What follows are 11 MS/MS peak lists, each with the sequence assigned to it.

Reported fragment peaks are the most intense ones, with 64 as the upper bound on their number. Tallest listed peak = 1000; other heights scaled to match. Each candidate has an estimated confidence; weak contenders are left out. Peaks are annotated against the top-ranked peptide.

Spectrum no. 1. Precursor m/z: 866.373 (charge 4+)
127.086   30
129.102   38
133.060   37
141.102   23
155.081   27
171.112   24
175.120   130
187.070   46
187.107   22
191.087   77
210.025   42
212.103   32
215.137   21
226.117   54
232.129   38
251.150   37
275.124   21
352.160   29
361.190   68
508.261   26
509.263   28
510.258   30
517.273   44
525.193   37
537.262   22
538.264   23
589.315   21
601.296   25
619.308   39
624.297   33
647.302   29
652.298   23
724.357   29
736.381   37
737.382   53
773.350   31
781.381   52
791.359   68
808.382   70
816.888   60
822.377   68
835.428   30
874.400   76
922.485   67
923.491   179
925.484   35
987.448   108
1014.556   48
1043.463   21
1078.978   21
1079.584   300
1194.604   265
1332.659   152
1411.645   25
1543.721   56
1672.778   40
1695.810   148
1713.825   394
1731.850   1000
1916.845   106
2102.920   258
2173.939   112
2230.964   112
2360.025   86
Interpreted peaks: 133.06 is y2 | 212.10 is internal GPG | 226.12 is internal PGA | 232.13 is y3 | 601.30 is y8 | 619.31 is a5 | 647.30 is b5 | 773.35 is y10 | 791.36 is b7 | 987.45 is b18^2 | 1043.46 is b19-NH3^2 | 1078.98 is b20-NH3^2 | 1672.78 is b15 | 1916.85 is b17 | 2102.92 is b19 | 2173.94 is b20 | 2230.96 is b21 | 2360.03 is b22
Candidates, best first:
1. VWSHHGSPVLADRDDEDGEAGETGDGDGPGAGSVGG, probable, 90%
Bonds covered: 13 of 35; Organism: Streptomyces rimosus; Residues whose order the peaks leave open: V1-H5, G6-S7, P8-D15, E16-D17, T23-G26, D27-G28, P29-S33

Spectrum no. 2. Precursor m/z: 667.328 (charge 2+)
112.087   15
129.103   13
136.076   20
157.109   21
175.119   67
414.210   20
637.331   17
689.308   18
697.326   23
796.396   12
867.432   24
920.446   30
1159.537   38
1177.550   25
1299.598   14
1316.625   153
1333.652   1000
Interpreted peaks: 112.09 is imm(R-NH3) | 136.08 is imm(Y) | 157.11 is y1-H2O | 175.12 is y1 | 414.21 is b3 | 637.33 is y5 | 697.33 is b6 | 796.40 is b7 | 867.43 is b8 | 920.45 is y8 | 1159.54 is b10 | 1177.55 is y10 | 1333.65 is p
Candidates, best first:
1. RQEGPEVAYER, secure, 99%
Bonds covered: 6 of 10; Organism: Streptomyces rimosus; Residues whose order the peaks leave open: Q2-E3, G4-E6, Y9-E10

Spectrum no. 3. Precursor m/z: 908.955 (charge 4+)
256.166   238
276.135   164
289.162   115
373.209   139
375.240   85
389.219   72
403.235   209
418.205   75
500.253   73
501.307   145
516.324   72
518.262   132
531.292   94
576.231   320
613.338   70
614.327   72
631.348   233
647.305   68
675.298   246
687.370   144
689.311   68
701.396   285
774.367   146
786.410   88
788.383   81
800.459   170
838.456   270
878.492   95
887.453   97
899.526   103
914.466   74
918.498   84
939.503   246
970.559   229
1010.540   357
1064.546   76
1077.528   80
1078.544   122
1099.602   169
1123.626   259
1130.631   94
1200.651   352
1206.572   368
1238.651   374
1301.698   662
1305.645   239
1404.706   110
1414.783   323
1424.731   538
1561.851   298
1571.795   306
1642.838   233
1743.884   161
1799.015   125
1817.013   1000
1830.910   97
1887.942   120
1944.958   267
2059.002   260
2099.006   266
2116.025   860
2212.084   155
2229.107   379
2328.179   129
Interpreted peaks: 276.14 is internal FQ | 289.16 is y2 | 389.22 is internal LFQ | 418.21 is y3 | 500.25 is b4-H2O | 518.26 is b4 | 531.29 is y4 | 576.23 is internal PEGYE | 613.34 is b5-H2O | 631.35 is b5 | 675.30 is internal PEGYEV | 701.40 is y6 | 786.41 is y13^2 | 838.46 is y7 | 914.47 is b8 | 939.50 is y8 | 1010.54 is y9 | 1077.53 is b9 | 1123.63 is y10 | 1206.57 is b10 | 1238.65 is y11 | 1305.65 is b11 | 1404.71 is b12 | 1424.73 is y12 | 1571.80 is y13 | 1642.84 is y14 | 1743.88 is y15 | 1830.91 is y16 | 1887.94 is y17 | 1944.96 is y18 | 2059.00 is y19 | 2099.01 is y20-NH3 | 2116.03 is y20 | 2212.08 is y21-NH3 | 2229.11 is y21 | 2328.18 is y22
Candidates, best first:
1. ELFQLPEGYEVVLGNGGSTAFWDIATHGLIENR, secure, 98%
Bonds covered: 25 of 32; Organism: Streptomyces rimosus; Residues whose order the peaks leave open: E1-Q4, P6-G8, G28-L29, N32-R33

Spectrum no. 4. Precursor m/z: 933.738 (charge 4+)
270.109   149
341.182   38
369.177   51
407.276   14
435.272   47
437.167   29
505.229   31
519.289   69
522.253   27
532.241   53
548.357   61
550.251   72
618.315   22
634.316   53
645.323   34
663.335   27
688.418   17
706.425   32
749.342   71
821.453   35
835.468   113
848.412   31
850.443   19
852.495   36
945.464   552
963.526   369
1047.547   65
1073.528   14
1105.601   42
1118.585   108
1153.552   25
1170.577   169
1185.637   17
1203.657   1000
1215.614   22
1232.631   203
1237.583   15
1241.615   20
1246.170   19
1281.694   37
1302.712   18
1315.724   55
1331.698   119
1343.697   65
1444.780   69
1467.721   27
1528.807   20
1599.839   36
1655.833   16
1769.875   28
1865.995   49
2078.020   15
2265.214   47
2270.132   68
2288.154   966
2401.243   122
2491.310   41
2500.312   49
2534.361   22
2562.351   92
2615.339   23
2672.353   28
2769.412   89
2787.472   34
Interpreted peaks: 270.11 is internal PGD | 369.18 is internal PGDV | 407.28 is a4 | 435.27 is b4 | 519.29 is y5 | 548.36 is b5 | 634.32 is y6 | 688.42 is b7-H2O | 706.43 is b7 | 749.34 is y7 | 835.47 is b8 | 848.41 is y8 | 945.46 is y9 | 963.53 is b9 | 1073.53 is y10 | 1153.55 is y11-NH3 | 1170.58 is y11 | 1232.63 is b12 | 1241.62 is y12 | 1246.17 is b23^2 | 1281.69 is b24^2 | 1331.70 is b13 | 1444.78 is b14 | 1467.72 is y14 | 2078.02 is y19 | 2265.21 is b21 | 2270.13 is y21-H2O | 2288.15 is y21 | 2401.24 is y22 | 2491.31 is b23 | 2500.31 is y23 | 2534.36 is a24 | 2562.35 is b24 | 2615.34 is y24 | 2672.35 is y25 | 2769.41 is y26 | 2787.47 is b26
Candidates, best first:
1. IALHLSAEQPGDVLPLVRPEEPEAPQPVDDSLSGR, secure, 99%
Bonds covered: 20 of 34; Organism: Streptomyces rimosus; Residues whose order the peaks leave open: I1-H4, S6-A7, P15-L16, V17-E21, P22-E23, S31-R35

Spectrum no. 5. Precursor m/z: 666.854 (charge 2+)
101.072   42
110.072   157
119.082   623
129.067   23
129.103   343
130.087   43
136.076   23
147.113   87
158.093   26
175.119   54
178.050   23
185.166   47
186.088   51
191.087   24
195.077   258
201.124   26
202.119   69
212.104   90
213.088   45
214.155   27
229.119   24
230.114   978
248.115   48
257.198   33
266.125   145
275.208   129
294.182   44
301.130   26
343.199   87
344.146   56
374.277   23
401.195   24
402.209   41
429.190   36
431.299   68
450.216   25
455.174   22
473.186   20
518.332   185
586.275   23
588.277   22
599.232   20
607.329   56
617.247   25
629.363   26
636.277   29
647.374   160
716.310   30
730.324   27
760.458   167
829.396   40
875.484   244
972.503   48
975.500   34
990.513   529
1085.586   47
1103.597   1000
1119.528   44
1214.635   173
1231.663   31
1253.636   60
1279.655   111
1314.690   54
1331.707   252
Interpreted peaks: 101.07 is imm(Q) | 129.10 is y1-H2O | 130.09 is y1-NH3 | 147.11 is y1 | 201.12 is internal LD-CO | 202.12 is a2 | 212.10 is b2-H2O | 213.09 is b2-NH3 | 229.12 is internal LD | 230.11 is b2 | 257.20 is y2-H2O | 275.21 is y2 | 343.20 is b3 | 344.15 is internal LDD | 374.28 is y3 | 431.30 is y4 | 473.19 is internal DDLE | 518.33 is y5 | 607.33 is y11-H2O^2 | 629.36 is y6-H2O | 647.37 is y6 | 760.46 is y7 | 875.48 is y8 | 972.50 is y9-H2O | 990.51 is y9 | 1085.59 is y10-H2O | 1103.60 is y10 | 1214.64 is y11-NH3 | 1231.66 is y11
Candidates, best first:
1. TQLDDLESGVKK, secure, 99%
Bonds covered: 11 of 11; Organism: Streptomyces rimosus; Residues whose order the peaks leave open: none

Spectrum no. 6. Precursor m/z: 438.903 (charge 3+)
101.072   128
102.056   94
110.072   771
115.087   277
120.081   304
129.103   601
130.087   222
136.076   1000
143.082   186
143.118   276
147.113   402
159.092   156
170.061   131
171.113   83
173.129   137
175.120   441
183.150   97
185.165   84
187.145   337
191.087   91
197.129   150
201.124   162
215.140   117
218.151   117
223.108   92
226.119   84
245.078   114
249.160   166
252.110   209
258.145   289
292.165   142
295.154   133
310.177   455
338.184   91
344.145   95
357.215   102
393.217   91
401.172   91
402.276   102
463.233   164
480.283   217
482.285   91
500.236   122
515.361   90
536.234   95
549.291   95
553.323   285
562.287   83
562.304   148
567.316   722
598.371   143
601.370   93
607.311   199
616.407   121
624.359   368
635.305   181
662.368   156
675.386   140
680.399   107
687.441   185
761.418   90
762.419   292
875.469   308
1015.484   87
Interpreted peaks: 102.06 is imm(E) | 129.10 is y1-H2O | 130.09 is y1-NH3 | 136.08 is imm(Y) | 147.11 is y1 | 258.15 is internal ISG | 292.17 is b2 | 310.18 is y2 | 344.15 is internal DEV | 357.22 is internal VISG | 480.28 is y4 | 536.23 is b4 | 567.32 is y5 | 607.31 is a5 | 635.31 is b5 | 680.40 is y6
Candidates, best first:
1. YKDEVISGLYK, secure, 99%
Bonds covered: 7 of 10; Organism: Streptomyces rimosus; Residues whose order the peaks leave open: Y1-K2, D3-E4, G8-L9

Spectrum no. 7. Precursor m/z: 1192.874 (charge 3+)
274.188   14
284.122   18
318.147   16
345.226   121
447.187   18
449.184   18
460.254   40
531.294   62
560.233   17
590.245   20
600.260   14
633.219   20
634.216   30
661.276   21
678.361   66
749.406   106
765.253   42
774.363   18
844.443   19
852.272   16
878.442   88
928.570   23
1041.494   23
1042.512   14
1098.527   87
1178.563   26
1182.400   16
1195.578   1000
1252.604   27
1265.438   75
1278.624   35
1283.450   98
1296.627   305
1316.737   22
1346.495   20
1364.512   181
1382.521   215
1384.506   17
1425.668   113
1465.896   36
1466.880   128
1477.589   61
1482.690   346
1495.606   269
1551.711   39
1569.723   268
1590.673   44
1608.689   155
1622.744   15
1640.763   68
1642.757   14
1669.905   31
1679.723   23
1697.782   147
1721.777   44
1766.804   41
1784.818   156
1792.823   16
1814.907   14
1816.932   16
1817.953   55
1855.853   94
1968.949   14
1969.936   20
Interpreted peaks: 274.19 is y2 | 284.12 is b3-H2O | 318.15 is internal PGY | 345.23 is y3 | 447.19 is internal PGYE | 460.25 is y4 | 531.29 is y5 | 634.22 is b6 | 678.36 is y6 | 765.25 is b7 | 878.44 is y8 | 1041.49 is y9 | 1098.53 is y10 | 1178.56 is y11-NH3 | 1182.40 is b11 | 1195.58 is y11 | 1265.44 is b12-H2O | 1278.62 is y12-H2O | 1283.45 is b12 | 1296.63 is y12 | 1364.51 is b13-H2O | 1382.52 is b13 | 1425.67 is y13 | 1477.59 is b14-H2O | 1482.69 is y14 | 1495.61 is b14 | 1551.71 is y15-H2O | 1569.72 is y15 | 1590.67 is b15-H2O | 1608.69 is b15 | 1622.74 is y16-H2O | 1640.76 is y16 | 1697.78 is y17 | 1721.78 is b16 | 1766.80 is y18-H2O | 1784.82 is y18 | 1792.82 is b17 | 1855.85 is y19 | 1968.95 is y20 | 1969.94 is y20+i
Candidates, best first:
1. VDSDGC[Carbamidomethyl]MSTNDTVLLLASGASGETPGYEAFADAVR, secure, 99%
Bonds covered: 24 of 34; Organism: Streptomyces rimosus; Residues whose order the peaks leave open: V1-C6, S8-D11, E28-A29, V34-R35

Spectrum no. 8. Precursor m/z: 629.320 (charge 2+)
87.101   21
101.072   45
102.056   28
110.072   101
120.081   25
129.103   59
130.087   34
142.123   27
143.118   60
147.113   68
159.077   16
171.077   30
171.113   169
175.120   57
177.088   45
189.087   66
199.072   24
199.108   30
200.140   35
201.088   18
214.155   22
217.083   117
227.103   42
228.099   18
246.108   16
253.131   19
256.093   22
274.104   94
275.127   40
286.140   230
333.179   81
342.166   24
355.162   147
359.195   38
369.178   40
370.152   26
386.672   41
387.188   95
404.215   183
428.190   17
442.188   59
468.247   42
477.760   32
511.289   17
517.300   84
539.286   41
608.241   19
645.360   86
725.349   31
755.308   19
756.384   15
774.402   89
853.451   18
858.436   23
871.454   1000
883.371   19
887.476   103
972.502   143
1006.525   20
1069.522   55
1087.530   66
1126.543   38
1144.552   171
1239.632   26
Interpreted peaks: 101.07 is imm(Q) | 102.06 is imm(E) | 129.10 is y1-H2O | 130.09 is y1-NH3 | 143.12 is a2 | 147.11 is y1 | 171.11 is b2 | 189.09 is internal DT-CO | 199.07 is internal DT-H2O | 199.11 is internal TP | 217.08 is internal DT | 227.10 is internal PE | 256.09 is internal GDT-H2O | 274.10 is internal GDT | 286.14 is b3 | 333.18 is y3 | 355.16 is internal PEQ | 359.20 is a4 | 369.18 is b4-H2O | 387.19 is b4 | 404.22 is y4 | 468.25 is internal PEQI | 517.30 is y5 | 539.29 is internal PEQIA | 645.36 is y6 | 756.38 is y7-H2O | 774.40 is y7 | 853.45 is y8-H2O | 871.45 is y8 | 972.50 is y9 | 1069.52 is y10-H2O | 1087.53 is y10 | 1126.54 is y11-H2O | 1144.55 is y11
Candidates, best first:
1. LGDTPEQIAGEK, secure, 99%
Bonds covered: 10 of 11; Organism: Streptomyces rimosus; Residues whose order the peaks leave open: G10-E11

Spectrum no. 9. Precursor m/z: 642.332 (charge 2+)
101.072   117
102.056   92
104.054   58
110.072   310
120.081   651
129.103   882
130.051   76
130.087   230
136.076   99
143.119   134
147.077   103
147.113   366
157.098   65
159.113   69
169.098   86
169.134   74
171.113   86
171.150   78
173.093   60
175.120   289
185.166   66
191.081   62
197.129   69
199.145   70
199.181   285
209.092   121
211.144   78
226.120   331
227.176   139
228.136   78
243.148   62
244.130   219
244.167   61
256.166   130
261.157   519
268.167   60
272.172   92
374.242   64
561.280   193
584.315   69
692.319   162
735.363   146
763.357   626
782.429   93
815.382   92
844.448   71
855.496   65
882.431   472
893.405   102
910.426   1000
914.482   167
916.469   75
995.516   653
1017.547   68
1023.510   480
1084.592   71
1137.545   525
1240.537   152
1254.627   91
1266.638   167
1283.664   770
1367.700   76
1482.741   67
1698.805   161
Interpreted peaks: 101.07 is imm(Q) | 102.06 is imm(E) | 104.05 is imm(M) | 120.08 is imm(F) | 129.10 is y1-H2O | 130.09 is y1-NH3 | 147.11 is y1 | 243.15 is y2-H2O | 244.13 is y2-NH3 | 261.16 is y2 | 374.24 is y3 | 561.28 is b4 | 692.32 is b5 | 735.36 is a6 | 763.36 is b6 | 882.43 is a7 | 893.41 is b7-NH3 | 910.43 is b7 | 995.52 is a8 | 1023.51 is b8 | 1137.55 is b9 | 1283.66 is p
Candidates, best first:
1. RFQEMAFLNK, secure, 99%
Bonds covered: 6 of 9; Residues whose order the peaks leave open: R1-E4

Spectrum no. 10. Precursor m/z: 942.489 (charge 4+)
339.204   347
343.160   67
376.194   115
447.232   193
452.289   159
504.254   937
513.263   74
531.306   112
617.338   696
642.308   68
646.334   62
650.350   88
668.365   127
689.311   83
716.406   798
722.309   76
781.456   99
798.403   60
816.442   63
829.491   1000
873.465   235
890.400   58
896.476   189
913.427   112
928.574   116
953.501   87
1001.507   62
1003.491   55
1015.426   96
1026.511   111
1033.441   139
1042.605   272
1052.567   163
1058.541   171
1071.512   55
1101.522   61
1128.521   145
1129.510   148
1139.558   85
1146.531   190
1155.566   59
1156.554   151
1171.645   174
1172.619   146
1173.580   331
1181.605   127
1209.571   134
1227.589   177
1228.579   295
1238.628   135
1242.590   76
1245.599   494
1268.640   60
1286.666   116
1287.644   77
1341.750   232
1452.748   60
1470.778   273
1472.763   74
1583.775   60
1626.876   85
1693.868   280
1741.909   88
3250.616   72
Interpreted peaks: 339.20 is internal PQL | 343.16 is internal VEN | 376.19 is y3 | 447.23 is y4 | 452.29 is internal PQLL | 504.25 is y5 | 617.34 is y6 | 668.37 is internal PQLLSE | 689.31 is b8 | 716.41 is y7 | 829.49 is y8 | 1015.43 is b11-H2O | 1033.44 is b11 | 1042.61 is y10 | 1128.52 is b12-H2O | 1129.51 is b12-NH3 | 1146.53 is b12 | 1171.65 is y11 | 1227.59 is b13-H2O | 1228.58 is b13-NH3 | 1245.60 is b13 | 1341.75 is y13 | 1626.88 is y16 | 1741.91 is y17
Candidates, best first:
1. GSGVSSDVENTIVPQLLSEIDGVEGLENVIVIGASNR, secure, 99%
Bonds covered: 15 of 36; Organism: Streptomyces rimosus; Residues whose order the peaks leave open: G1-V8, E9-T11, P14-I20, G22-E24, G25-L26, N28-V29, S35-R37

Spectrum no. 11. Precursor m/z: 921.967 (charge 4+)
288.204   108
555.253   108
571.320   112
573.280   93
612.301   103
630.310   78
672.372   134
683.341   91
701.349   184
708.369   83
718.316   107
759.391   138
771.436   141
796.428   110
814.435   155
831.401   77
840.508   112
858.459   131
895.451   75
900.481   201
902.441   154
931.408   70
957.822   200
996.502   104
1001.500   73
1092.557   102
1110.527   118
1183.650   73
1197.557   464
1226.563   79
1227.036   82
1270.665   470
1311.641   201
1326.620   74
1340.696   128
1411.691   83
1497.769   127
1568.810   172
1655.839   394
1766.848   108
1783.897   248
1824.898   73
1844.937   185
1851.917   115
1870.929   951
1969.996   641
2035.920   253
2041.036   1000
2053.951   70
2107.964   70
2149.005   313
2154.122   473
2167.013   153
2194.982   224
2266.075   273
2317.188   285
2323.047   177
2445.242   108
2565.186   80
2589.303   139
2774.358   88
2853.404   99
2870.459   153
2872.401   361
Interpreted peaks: 288.20 is y2 | 612.30 is b7-H2O | 630.31 is b7 | 683.34 is b8-H2O | 701.35 is b8 | 796.43 is b9-H2O | 814.44 is b9 | 840.51 is y7 | 957.82 is y28^3 | 1183.65 is y10 | 1497.77 is y13 | 1568.81 is y14 | 1655.84 is y15 | 1783.90 is y16 | 1870.93 is y17 | 1970.00 is y18 | 2041.04 is y19 | 2154.12 is y20 | 2317.19 is y21 | 2445.24 is y22 | 2589.30 is y24 | 2774.36 is y27 | 2853.40 is y28-H2O
Candidates, best first:
1. TEASGLAALPGGAGSQYLAVSQSAAQDDIDRPVAELR, secure, 99%
Bonds covered: 18 of 36; Organism: Streptomyces rimosus; Residues whose order the peaks leave open: T1-A7, G11-A13, G14-S15, A25-D27, D28-D30, R31-E35, L36-R37

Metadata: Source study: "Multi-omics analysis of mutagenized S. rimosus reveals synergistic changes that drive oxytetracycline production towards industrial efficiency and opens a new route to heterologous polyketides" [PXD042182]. The sample originates from Streptomyces rimosus subsp. rimosus. Digest: trypsin. Data were collected on Q Exactive HF. Multiply charged fragments may be listed at their singly charged m/z, since the data were charge-deconvoluted.